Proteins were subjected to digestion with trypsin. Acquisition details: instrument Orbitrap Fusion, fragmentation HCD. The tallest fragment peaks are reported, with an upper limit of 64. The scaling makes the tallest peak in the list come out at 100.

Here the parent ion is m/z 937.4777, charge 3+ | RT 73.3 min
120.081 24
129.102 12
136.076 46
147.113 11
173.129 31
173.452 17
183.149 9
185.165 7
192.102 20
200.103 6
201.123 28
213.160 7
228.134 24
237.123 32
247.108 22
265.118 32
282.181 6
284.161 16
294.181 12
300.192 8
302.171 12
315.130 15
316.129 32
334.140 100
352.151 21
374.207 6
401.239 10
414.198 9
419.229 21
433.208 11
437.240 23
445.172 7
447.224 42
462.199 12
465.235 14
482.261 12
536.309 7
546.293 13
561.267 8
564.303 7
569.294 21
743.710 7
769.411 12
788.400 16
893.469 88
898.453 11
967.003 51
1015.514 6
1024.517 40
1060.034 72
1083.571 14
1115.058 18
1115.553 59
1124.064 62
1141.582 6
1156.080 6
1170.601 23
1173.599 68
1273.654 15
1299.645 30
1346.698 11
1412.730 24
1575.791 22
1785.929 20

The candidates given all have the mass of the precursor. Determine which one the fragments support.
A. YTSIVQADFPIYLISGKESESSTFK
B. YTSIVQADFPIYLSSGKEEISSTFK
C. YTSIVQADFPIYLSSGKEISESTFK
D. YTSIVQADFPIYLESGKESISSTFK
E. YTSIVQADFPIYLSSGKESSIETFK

The answer is D. Ion matches (b and y): 20 for A, 20 for B, 19 for C, 24 for D and 18 for E.

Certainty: 0.99
Marked peaks: 147.113 -> y1, 294.181 -> y2, 482.261 -> y4, 569.294 -> y5, 769.411 -> y7, 898.453 -> y8, 1083.571 -> y10, 1170.601 -> y11, 1299.645 -> y12, 1412.730 -> y13, 1575.791 -> y14, 788.400 -> y14(2+), 1785.929 -> y16, 893.469 -> y16(2+), 967.003 -> y17(2+), 1024.517 -> y18(2+), 1060.034 -> y19(2+), 1124.064 -> y20(2+), 1173.599 -> y21(2+), 1273.654 -> y23(2+), 265.118 -> b2, 352.151 -> b3, 465.235 -> b4, 564.303 -> b5, 129.102 -> y1-18, 1015.514 -> y18-18(2+), 1115.058 -> y20-18(2+), 1115.553 -> y20-17(2+), 247.108 -> b2-18, 334.140 -> b3-18, 447.224 -> b4-18, 546.293 -> b5-18, 1156.080 -> b21-18(2+), 237.123 -> a2, 437.240 -> a4, 536.309 -> a5, 173.129 -> int. SI-28, 185.165 -> int. IV-28, 200.103 -> int. QA, 201.123 -> int. SI, 213.160 -> int. IV, 228.134 -> int. VQ, 282.181 -> int. SIV-18, 284.161 -> int. TSI-18, 300.192 -> int. SIV, 302.171 -> int. TSI, 315.130 -> int. QAD, 374.207 -> int. PIY, 401.239 -> int. TSIV, 414.198 -> int. VQAD, 462.199 -> int. QADF, 120.081 -> imm F, 136.076 -> imm Y